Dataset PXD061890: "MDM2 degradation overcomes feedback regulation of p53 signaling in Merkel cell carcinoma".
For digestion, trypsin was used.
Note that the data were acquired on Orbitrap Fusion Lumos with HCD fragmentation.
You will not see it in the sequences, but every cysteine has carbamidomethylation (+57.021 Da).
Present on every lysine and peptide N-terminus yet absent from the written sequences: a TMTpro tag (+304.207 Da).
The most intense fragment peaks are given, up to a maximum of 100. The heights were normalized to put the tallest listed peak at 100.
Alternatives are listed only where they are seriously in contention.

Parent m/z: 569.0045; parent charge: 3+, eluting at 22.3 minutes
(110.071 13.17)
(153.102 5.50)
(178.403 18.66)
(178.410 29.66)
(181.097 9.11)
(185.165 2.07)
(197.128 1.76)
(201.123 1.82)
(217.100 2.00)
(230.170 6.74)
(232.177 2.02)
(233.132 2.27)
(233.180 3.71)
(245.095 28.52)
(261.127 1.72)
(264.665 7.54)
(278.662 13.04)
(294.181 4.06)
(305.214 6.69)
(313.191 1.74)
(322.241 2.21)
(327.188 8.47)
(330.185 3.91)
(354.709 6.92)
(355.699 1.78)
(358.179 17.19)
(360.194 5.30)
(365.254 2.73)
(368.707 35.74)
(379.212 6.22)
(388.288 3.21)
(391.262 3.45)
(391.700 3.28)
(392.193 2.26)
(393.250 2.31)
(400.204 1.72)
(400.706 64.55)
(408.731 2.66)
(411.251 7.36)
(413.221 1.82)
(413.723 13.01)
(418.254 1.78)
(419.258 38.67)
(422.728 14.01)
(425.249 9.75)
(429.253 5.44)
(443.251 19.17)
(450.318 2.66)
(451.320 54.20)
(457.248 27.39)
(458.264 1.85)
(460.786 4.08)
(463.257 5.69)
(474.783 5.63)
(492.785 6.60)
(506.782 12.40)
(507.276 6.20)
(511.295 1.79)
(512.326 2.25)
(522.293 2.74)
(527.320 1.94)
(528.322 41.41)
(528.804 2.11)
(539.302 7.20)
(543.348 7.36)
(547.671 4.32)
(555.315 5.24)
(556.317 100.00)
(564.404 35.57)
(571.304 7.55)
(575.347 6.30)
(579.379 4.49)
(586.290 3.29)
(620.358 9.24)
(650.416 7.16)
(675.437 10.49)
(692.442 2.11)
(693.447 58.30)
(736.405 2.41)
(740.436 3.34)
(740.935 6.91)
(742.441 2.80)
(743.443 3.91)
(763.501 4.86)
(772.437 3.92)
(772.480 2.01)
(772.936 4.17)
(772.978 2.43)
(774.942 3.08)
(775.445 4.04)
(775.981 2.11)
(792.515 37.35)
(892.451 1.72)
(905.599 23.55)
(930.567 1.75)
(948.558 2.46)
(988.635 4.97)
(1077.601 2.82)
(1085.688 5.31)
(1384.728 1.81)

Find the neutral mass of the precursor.
Multiplying (m/z − 1.00728) by 3 gives a neutral mass of 1703.992 Da.

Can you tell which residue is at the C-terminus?
Lysine (K).

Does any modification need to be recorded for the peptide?
Yes. The peptide carries the following: oxidation on M4.

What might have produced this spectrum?
NHPM(+15.99)LVELK (high)

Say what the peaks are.
ion	m/z
immonium H	110.071
internal PM(+15.99)-CO	217.100
internal M(+15.99)L-CO	233.132
internal PM(+15.99)	245.095
internal M(+15.99)L	261.127
b2++	278.662
intact tag	305.214
b3++	327.188
internal PM(+15.99)L	358.179
internal M(+15.99)LV	360.194
a1	391.262
b4-H2O++	391.700
b4-NH3++	392.193
b4++	400.706
b1	419.258
y1	451.320
b5++	457.248
b6++	506.782
a2	528.322
y7-CH4SO++	543.348
precursor-CH4SO+++	547.671
b2	556.317
y2	564.404
b7++	571.304
y7++	575.347
internal PM(+15.99)LVE	586.290
y3-H2O	675.437
y3	693.447
b4-CH4SO	736.405
y4	792.515
y5	905.599
b6-CH4SO	948.558
y6-CH4SO	988.635
b7-CH4SO	1077.601
y7-CH4SO	1085.688